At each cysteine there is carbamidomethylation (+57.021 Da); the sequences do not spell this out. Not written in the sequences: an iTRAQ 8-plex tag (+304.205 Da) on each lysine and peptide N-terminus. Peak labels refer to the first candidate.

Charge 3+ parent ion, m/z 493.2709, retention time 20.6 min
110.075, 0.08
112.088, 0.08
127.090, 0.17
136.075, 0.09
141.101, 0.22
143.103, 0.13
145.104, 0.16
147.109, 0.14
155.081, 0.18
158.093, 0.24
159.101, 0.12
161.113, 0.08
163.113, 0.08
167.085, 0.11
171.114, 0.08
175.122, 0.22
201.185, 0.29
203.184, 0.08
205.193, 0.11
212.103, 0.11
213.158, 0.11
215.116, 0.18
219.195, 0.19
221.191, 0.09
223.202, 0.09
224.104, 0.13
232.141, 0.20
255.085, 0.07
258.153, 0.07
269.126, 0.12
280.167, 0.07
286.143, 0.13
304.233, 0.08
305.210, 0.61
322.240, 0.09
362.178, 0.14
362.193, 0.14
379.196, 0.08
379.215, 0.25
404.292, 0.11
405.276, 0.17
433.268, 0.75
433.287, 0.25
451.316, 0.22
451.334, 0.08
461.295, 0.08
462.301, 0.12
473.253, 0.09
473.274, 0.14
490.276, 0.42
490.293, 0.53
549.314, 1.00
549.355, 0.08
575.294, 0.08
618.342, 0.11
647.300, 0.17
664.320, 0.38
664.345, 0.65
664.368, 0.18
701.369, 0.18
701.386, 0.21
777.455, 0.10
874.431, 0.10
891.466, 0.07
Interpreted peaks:
175.122	y1 +R
232.141	y2 +G
379.215	y3 +F
549.314	y5 +GL
664.345	y6 +N(+0.98)
891.466	y8 +NL
433.268	b1 +Q
490.293	b2 +G
701.386	b4 +PN
158.093	y1-17
215.116	y2-17
362.178	y3-17
874.431	y8-17
473.274	b2-17
405.276	a1
462.301	a2
155.081	int GP
171.114	int GL
212.103	int PN
269.126	int GPN
112.088	Imm-R-17
305.210	cleaved tag
Hits: {"QGPNLN(+0.98)GLFGR": "confident"}
Calculated monoisotopic mass: 1476.7992 Da | Explained intensity: 52% | Bond coverage: 9 of 10 | Precursor neutral mass: 1476.791 Da | Residues whose order the peaks leave open: G7-L8

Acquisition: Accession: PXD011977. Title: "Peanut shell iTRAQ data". The sample material stems from Arachis hypogaea. Sample details: run type: fraction series; material: shell; extract: high-pH reversed-phase peptide fraction; itraq channels: mixed treatment conditions. Digestion enzyme: trypsin. Acquisition was done on TripleTOF 5600.